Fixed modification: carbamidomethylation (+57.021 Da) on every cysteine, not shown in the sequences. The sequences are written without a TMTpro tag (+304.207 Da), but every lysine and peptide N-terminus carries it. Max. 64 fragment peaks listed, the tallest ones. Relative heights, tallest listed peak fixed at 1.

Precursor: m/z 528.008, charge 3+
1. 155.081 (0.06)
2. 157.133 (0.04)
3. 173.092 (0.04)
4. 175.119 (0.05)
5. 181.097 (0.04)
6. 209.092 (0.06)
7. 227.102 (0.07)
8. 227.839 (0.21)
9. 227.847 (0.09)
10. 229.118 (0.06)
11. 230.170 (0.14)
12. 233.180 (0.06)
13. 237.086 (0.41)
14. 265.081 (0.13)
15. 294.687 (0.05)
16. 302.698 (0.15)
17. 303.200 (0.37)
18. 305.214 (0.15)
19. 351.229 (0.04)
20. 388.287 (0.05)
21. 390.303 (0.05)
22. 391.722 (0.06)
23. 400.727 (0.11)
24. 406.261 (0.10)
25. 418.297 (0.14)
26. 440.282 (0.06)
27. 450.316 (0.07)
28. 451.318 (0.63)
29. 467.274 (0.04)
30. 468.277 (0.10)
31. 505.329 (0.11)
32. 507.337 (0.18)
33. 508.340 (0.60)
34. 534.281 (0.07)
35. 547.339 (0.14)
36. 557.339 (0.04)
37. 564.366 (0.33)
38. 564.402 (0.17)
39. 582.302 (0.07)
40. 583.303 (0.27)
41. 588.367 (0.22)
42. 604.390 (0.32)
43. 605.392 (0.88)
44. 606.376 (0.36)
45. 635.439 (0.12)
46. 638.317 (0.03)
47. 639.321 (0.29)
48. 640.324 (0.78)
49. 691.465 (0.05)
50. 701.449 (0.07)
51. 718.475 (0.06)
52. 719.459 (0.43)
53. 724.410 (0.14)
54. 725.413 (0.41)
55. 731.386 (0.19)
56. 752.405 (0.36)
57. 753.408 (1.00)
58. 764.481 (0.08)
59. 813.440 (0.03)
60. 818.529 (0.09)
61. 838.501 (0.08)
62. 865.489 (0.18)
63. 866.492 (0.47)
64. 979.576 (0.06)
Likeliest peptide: TVTLVEAIK
Confidence: 99%
Chemical formula: C60[13C]14H130N12[15N]4O20 | Monoisotopic mass: 1580.9998 Da | Backbone bonds with an ion: 8 of 8 | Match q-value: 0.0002 | Protein match: Helicase MOV-10 (MOV10, Q9HCE1) | Position in protein: 531-539 | Species: Homo sapiens | Residues whose order the peaks leave open: none
Peak assignments:
451.318,y1
564.402,y2
635.439,y3
764.481,y4
406.261,b1
505.329,b2
606.376,b3
719.459,b4
818.529,b5
588.367,b3-H2O
701.449,b4-H2O
691.465,a4
305.214,cleaved tag
Further peaks fit a co-eluting peptide: YDGIILPGK (3+), giving y2 508.340, b2 583.303, y3 605.392, b3 640.324, y4 718.475, b4 753.408, b5 866.492, b6 979.576

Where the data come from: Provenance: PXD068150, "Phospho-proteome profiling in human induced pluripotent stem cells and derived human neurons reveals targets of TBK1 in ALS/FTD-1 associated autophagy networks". Source species: Homo sapiens. Sample conditions: method: TMTpro 18-plex, Orbitrap HCD MS2. The digestion used trypsin. The method of fragmentation was HCD.